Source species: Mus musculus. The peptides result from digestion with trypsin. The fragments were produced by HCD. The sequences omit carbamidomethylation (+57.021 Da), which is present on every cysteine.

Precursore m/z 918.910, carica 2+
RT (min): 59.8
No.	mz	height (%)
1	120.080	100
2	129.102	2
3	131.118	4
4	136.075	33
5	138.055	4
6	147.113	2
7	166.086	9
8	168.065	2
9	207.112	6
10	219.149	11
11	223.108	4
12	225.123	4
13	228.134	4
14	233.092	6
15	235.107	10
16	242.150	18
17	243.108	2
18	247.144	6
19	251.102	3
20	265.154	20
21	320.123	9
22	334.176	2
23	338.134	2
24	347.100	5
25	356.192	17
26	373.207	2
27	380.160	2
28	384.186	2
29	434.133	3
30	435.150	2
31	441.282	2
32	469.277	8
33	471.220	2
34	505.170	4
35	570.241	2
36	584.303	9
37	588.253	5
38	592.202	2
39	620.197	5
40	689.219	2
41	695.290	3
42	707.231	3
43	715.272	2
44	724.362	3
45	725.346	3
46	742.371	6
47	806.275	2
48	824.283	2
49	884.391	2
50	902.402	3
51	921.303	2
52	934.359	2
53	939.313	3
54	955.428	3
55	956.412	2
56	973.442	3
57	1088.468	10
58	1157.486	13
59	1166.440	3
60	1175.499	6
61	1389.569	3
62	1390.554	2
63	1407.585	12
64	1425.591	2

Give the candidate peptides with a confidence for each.
LQNLDGTCADSYSFVF (confident, 99%)

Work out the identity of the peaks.
166.09: y1; 265.15: y2; 242.15: b2; 356.19: b3; 469.28: b4; 584.30: b5; 742.37: b7; 902.40: b8; 973.44: b9; 1088.47: b10; 1175.50: b11; 1425.59: b13; 247.14: y2-H2O; 225.12: b2-NH3; 724.36: b7-H2O; 725.35: b7-NH3; 884.39: b8-H2O; 955.43: b9-H2O; 956.41: b9-NH3; 1157.49: b11-H2O; 1407.59: b13-H2O; 441.28: a4; 207.11: int SF-CO; 223.11: int SY-CO; 228.13: int NL; 233.09: int SY-H2O; 235.11: int SF; 243.11: int QN; 251.10: int SY; 320.12: int SYS-H2O; 334.18: int SFV; 338.13: int SYS; 347.10: int CAD; 434.13: int DGTC; 471.22: int QNLD; 120.08: F immonium; 136.08: Y immonium

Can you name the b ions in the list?
b2, b3, b4, b5, b7, b8, b9, b10, b11 and b13.